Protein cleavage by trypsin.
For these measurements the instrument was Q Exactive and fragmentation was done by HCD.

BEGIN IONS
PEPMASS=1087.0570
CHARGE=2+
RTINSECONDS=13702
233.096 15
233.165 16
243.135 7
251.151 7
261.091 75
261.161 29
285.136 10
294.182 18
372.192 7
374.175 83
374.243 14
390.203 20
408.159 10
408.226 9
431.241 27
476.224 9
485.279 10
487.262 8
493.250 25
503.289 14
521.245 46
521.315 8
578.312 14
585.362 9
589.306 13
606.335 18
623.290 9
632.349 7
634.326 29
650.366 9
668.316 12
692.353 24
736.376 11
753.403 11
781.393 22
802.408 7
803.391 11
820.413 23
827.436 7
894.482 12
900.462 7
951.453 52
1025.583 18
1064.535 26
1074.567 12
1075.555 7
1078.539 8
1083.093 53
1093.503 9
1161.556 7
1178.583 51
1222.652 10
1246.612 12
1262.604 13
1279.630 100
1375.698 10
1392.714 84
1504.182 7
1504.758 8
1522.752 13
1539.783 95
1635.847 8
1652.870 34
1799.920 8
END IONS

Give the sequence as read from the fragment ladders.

The precursor m/z of 1087.0570 at charge 2+ translates to a neutral mass of 2172.099 Da.

Series: y; read from: C-terminus; start: water plus a proton (19.018):
y2 294.182: +275.164 = possibly F + K
y3 431.241: +137.059 = H
y4 578.312: +147.071 = F
y5 692.353: +114.041 = N
y6 820.413: +128.060 = Q
y7 951.453: +131.040 = M
y8 1064.535: +113.082 = L/I
y9 1178.583: +114.048 = N
y10 1279.630: +101.047 = T
y11 1392.714: +113.084 = L/I
y12 1539.783: +147.069 = F
y13 1652.870: +113.087 = L/I
y14 1799.920: +147.050 = F
Delta mass, final y ion to intact peptide (MH+): 373.19 = a gap, left open

b series | from N-terminus | start H+ (1.007):
b2 261.091: +260.084 = possibly E + M
b3 374.175: +113.084 = L/I
b4 521.245: +147.070 = F
b5 634.326: +113.081 = L/I
b6 781.393: +147.067 = F
b7 894.482: +113.089 = L/I
b? 1222.652: +328.170 = a gap, left open

Putting the steps together: [260.084]LFLFLTNLMQNFH[275.164]. This is not a full sequence. Each L may be isoleucine.

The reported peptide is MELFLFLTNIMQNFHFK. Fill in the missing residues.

ME accounts for the 260.084 gap (calc. 260.083).
FK accounts for the 275.164 gap (calc. 275.163).
The peptide's calculated mass is 2172.090 Da.

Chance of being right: 99%
Ion assignments:
- y10, 1279.630
- y12, 1539.783
- y11, 1392.714
- b3, 374.175
- b2, 261.091
- y7, 951.453
- y9, 1178.583
- b4, 521.245
- y13, 1652.870
- int LF, 261.161
- b5, 634.326
- y3, 431.241
- y8, 1064.535
- a4, 493.250
- y5, 692.353
- y6, 820.413
- b6, 781.393
- int ELF, 390.203
- y2, 294.182
- a5, 606.335
- int LF-CO, 233.165
- a2, 233.096
- int LFL, 374.243
- y4, 578.312
- int ELFL, 503.289
- y12-NH3, 1522.752
- y10-NH3, 1262.604
- b7, 894.482
- a6, 753.403
- y6-NH3, 803.391
- int FH, 285.136
- b10, 1222.652
- y11-NH3, 1375.698
- int FLF, 408.226
- y14, 1799.920
- int LFLF, 521.315
- precursor-NH3^2+, 1078.539
- y13-NH3, 1635.847
- y14^2+, 900.462
- y9-NH3, 1161.556
- int EL, 243.135
- int ELF-H2O, 372.192